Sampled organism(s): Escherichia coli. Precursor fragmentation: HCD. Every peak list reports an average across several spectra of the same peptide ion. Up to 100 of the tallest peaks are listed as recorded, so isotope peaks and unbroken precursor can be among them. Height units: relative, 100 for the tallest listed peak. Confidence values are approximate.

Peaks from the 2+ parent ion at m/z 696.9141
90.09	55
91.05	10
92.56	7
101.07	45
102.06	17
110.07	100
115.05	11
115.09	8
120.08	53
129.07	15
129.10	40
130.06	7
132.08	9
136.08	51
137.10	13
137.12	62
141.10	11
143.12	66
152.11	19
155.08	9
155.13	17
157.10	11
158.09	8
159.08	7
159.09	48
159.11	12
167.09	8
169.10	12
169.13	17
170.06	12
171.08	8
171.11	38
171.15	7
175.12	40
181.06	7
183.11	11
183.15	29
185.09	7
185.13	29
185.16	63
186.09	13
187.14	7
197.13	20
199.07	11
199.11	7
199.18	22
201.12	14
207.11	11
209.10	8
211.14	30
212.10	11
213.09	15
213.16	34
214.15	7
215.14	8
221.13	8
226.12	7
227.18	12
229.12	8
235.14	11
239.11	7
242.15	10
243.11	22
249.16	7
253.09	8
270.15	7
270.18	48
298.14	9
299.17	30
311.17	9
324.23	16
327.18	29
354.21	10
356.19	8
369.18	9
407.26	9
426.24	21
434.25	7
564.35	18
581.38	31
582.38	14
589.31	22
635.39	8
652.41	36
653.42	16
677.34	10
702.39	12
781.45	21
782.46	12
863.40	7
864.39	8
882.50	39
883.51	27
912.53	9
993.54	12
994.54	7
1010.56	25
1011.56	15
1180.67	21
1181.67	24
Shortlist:
1) IVGLQTEAPLK(+68.03)R (0.99)
Calculated monoisotopic mass: 1391.8136 Da | Explained intensity: 33% | From protein: Formate acetyltransferase 1 (pflB, P09373) | Taxon: Escherichia coli | Residues the ladder does not order: I1-V2, P9-K11
Peak identities:
m/z 185.16: a2
m/z 270.18: b3
m/z 101.07: Q immonium
m/z 175.12: y1
m/z 882.50: y7
m/z 652.41: y5
m/z 213.16: b2
m/z 581.38: y4
m/z 299.17: int(GLQ)
m/z 883.51: y7 isotope
m/z 1010.56: y8
m/z 1181.67: y10 isotope
m/z 781.45: y6
m/z 1180.67: y10
m/z 564.35: y4-NH3
m/z 102.06: E immonium
m/z 653.42: y5 isotope
m/z 1011.56: y8 isotope
m/z 582.38: y4 isotope
m/z 782.46: y6 isotope
m/z 993.54: y8-NH3
m/z 354.21: y2-NH3
m/z 298.14: int(EAP)
m/z 407.26: int(PLK(+68.03))
m/z 158.09: y1-NH3
m/z 635.39: y5-NH3
m/z 994.54: y8-NH3 isotope